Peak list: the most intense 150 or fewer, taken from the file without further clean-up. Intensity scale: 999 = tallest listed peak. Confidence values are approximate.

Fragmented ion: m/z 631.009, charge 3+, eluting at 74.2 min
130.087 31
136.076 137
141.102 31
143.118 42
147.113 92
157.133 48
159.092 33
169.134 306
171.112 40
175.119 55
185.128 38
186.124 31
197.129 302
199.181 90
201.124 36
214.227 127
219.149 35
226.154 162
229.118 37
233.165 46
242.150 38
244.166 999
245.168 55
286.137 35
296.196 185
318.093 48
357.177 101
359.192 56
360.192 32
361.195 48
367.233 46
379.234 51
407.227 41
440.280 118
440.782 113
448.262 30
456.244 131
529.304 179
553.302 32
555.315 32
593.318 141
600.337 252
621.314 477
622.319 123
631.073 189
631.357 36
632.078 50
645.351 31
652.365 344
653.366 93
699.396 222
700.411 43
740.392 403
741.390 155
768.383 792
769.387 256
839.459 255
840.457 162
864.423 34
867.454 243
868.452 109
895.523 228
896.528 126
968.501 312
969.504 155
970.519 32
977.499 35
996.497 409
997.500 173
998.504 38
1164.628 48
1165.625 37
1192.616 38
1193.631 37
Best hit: RFGPYFVEPVVAGLDPK [99%]
Calculated monoisotopic mass: 1890.0040 Da
Cleavages seen: 11 of 16
Residues the ladder does not order: R1-G3, P4-Y5, P9-V10, G13-L14
Marked peaks:
ion	m/z
y1-17	130.087
Imm-Y	136.076
int VA-28	143.118
y1	147.113
int PV-28	169.134
int VA	171.112
int PV	197.129
int VE-28	201.124
y2-18	226.154
int VE	229.118
int AGL	242.150
y2	244.166
y2 M+1	245.168
int GLD	286.137
int PVV	296.196
int AGLD	357.177
y3	359.192
b3	361.195
int PVVA	367.233
y9^2+	448.262
y5	529.304
a5	593.318
y6	600.337
b5	621.314
b5 M+1	622.319
y7	699.396
a6	740.392
a6 M+1	741.390
b6	768.383
b6 M+1	769.387
a7	839.459
a7 M+1	840.457
b7	867.454
b7 M+1	868.452
y9	895.523
y9 M+1	896.528
a8	968.501
a8 M+1	969.504
b8	996.497
b8 M+1	997.500
b8 M+2	998.504
a10	1164.628
a10 M+1	1165.625
b10	1192.616

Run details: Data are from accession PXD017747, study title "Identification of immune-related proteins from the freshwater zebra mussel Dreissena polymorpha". The sample material stems from Dreissena polymorpha. Digestion enzyme: trypsin. Measurements were performed with Q Exactive HF as the instrument.